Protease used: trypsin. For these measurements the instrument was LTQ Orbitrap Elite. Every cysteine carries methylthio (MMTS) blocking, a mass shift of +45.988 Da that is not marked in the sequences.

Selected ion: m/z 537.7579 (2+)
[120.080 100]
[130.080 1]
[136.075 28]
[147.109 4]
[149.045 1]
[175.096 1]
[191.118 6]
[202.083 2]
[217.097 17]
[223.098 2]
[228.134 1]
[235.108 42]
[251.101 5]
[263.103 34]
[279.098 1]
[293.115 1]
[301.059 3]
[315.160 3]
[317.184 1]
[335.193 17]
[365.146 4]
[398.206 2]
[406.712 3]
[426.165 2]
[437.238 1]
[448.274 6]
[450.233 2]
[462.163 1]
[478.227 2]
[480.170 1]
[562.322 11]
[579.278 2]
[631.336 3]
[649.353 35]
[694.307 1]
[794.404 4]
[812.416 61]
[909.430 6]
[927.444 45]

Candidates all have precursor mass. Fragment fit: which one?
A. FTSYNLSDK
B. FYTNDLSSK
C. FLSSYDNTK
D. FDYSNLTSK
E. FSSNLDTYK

Pick D, FDYSNLTSK.

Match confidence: confident
Peak identities: imm. F at 120.080; y7 at 812.416; y8 at 927.444; a2 at 235.108; y6 at 649.353; b2 at 263.103; imm. Y at 136.075; y3 at 335.193; y5 at 562.322; y4 at 448.274; y8-H2O at 909.430; YS internal at 251.101; y7-H2O at 794.404; YSN internal at 365.146; y7²⁺ at 406.712; y6-H2O at 631.336; YSNL internal at 478.227; SN internal at 202.083; b3 at 426.165; DY internal at 279.098; y3-H2O at 317.184; NL internal at 228.134; DYSN internal at 480.170